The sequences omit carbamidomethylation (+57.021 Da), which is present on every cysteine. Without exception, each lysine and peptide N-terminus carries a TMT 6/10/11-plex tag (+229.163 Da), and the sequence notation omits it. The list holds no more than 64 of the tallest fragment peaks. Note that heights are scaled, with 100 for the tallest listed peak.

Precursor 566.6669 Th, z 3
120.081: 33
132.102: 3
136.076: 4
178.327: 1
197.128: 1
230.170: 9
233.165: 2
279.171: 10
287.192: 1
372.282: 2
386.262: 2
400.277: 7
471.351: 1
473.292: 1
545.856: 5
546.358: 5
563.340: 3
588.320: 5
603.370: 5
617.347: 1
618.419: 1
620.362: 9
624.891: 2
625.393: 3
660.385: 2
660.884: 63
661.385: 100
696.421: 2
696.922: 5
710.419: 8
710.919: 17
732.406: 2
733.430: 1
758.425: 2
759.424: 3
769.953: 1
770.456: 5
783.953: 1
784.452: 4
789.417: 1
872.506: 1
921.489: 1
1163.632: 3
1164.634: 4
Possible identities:
  GLYGIKDDVFL - 0.99
Elemental formula: C75[13C]8H130N14[15N]2O21
Share of listed intensity explained: 80%
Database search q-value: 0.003
Organism: Homo sapiens
Measured neutral mass: 1696.979 Da
Identified fragments: [(132.102, "y1 +L"), (279.171, "y2 +F"), (287.192, "b1 +G"), (400.277, "b2 +L"), (563.340, "b3 +Y"), (620.362, "b4 +G"), (545.856, "b6++ +IK"), (603.370, "b7++ +D"), (660.884, "b8++ +D"), (710.419, "b9++ +V"), (783.953, "b10++ +F"), (372.282, "a2"), (471.351, "internal IK"), (473.292, "internal KD"), (588.320, "internal KDD"), (120.081, "immonium F"), (136.076, "immonium Y"), (230.170, "whole tag"), (546.358, "b6++ 13C"), (661.385, "b8++ 13C")]

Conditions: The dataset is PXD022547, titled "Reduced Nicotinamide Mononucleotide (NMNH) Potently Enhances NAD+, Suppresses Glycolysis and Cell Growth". This sample is of Homo sapiens origin. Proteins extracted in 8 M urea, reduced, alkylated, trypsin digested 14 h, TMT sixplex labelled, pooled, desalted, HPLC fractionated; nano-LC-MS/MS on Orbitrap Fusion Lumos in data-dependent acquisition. Experimental condition: material: cultured cells. Digestion was done with trypsin. Data were collected with HCD fragmentation on Orbitrap Fusion Lumos.